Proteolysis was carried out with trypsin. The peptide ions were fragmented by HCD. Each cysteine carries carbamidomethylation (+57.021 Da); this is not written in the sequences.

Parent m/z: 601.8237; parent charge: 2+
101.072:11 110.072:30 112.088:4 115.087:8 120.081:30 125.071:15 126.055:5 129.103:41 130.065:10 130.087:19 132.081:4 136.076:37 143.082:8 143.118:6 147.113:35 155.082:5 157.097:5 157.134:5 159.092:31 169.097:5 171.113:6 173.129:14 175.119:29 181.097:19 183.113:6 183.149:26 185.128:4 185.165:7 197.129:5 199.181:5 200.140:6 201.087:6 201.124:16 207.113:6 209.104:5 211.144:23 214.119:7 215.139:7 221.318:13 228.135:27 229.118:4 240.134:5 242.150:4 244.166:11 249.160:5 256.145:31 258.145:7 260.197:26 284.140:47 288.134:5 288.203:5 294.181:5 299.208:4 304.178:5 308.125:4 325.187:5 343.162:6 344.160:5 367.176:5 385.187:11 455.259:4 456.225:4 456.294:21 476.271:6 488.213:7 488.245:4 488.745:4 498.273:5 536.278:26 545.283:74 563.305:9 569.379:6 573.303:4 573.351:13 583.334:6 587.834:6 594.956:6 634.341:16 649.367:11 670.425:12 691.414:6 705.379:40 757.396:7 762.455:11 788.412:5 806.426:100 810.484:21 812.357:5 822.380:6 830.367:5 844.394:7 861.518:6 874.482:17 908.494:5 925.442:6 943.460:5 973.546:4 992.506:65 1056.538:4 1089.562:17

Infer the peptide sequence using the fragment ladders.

Converting the precursor at m/z 601.8237 (2+) to neutral mass gives 1201.633 Da.

Beginning at water plus a proton (19.018), read the y ions from the C-terminus:
y1 147.113: +128.095 = K
y2 260.197: +113.084 = L/I
y4 476.271: +216.074 = tentatively D + T, or E + S, order unknown
y5 563.305: +87.034 = S
y6 634.341: +71.036 = A
y7 705.379: +71.038 = A
y8 806.426: +101.047 = T
y9 992.506: +186.080 = W
y10 1089.562: +97.056 = P
From the last y ion to the whole peptide (MH+): 113.08 = L/I

b series (read from the N-terminus; start 1.007, a proton):
b2 211.144: +210.137 = tentatively L/I + P, order unknown
b4 498.273: +287.129 = tentatively M + R, or T + W, order unknown
b(n) 943.460: +445.187 = an unread stretch
b(n) 1056.538: +113.078 = L/I
Last b ion to whole peptide (MH+, less water): 128.09 = K

So far the sequence reads LPWTAAS<gap 216.074>LK, with masses in place of the unread parts. I and L are not distinguished.

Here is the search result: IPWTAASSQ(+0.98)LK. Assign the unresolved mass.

SQ(+0.98) weighs 216.075, for the gap of 216.074.
Its calculated mass is 1201.634 Da, and the precursor gives 1201.633.

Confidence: 99%
What each peak is:
  115.087 int. AA-CO
  129.103 y1-H2O
  130.087 y1-NH3
  143.082 int. AA
  147.113 y1
  159.092 immonium W
  183.149 a2
  211.144 b2
  256.145 int. PW-CO
  260.197 y2
  284.140 int. PW
  288.134 int. WT
  367.176 int. PWT-H2O
  385.187 int. PWT
  456.225 int. PWTA
  476.271 y4
  488.245 y9-NH3++
  488.745 y9-NH3++ M+1
  498.273 b4
  536.278 y10-H2O++
  545.283 y10++
  563.305 y5
  634.341 y6
  705.379 y7
  788.412 y8-H2O
  806.426 y8
  925.442 b9-H2O
  943.460 b9
  992.506 y9
  1056.538 b10
  1089.562 y10